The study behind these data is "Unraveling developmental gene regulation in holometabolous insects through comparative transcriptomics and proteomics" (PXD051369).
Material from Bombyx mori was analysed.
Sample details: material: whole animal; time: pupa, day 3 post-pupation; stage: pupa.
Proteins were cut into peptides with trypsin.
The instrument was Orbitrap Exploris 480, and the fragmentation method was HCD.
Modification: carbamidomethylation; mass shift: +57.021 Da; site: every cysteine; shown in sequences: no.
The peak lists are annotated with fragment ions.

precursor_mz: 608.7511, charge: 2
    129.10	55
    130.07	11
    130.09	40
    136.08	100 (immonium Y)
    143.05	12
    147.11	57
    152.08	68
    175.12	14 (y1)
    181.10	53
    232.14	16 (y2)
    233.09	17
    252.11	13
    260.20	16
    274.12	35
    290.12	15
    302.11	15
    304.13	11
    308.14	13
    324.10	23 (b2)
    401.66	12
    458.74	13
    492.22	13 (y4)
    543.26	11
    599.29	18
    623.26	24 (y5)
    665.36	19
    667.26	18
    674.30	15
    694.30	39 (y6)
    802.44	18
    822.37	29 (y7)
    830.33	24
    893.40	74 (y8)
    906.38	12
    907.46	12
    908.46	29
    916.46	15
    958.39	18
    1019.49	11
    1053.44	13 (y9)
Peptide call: YCAQAMMEGR (confidence 0.99)
Mods: only the fixed ones; Chemical formula: C48H77N15O16S3; Calculated monoisotopic mass: 1215.4835 Da; Error: +3.4 ppm; Matched intensity: 34%; Bonds covered: 8 of 9; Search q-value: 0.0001; Measured neutral mass: 1215.488 Da